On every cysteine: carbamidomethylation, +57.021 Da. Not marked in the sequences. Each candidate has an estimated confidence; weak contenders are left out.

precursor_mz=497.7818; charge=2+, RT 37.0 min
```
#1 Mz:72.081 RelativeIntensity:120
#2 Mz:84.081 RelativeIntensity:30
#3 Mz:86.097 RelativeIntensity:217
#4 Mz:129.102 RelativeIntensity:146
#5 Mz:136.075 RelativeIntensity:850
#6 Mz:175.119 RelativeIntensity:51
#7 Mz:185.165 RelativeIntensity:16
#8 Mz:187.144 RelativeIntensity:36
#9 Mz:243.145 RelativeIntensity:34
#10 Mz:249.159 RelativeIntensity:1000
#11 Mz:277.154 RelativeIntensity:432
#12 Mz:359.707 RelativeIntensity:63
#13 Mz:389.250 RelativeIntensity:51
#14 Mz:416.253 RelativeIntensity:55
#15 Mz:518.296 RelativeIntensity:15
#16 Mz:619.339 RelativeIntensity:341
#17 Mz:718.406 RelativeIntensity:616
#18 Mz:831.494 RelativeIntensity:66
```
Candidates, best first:
  YLVTENKK: almost certain
Chemical formula: C45H75N11O14; Calculated monoisotopic mass: 993.5495 Da; Error: -0.5 ppm; Intensity explained: 98%; Bond coverage: 5 of 7; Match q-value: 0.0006; Taxon: Pseudomonas putida; Observed mass: 993.549 Da
Peak identities:
* 249.16 = a2
* 136.08 = imm. Y
* 718.41 = y6
* 277.15 = b2
* 619.34 = y5
* 86.10 = imm. L/I
* 129.10 = y1-H2O
* 72.08 = imm. V
* 831.49 = y7
* 359.71 = y6++
* 416.25 = y7++
* 389.25 = y3
* 243.15 = internal-NK
* 84.08 = imm. K-NH3
* 518.30 = y4

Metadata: The sample originates from Pseudomonas putida KT2440. The protein sample was treated with trypsin for digestion. The measurements were made on LTQ Orbitrap XL.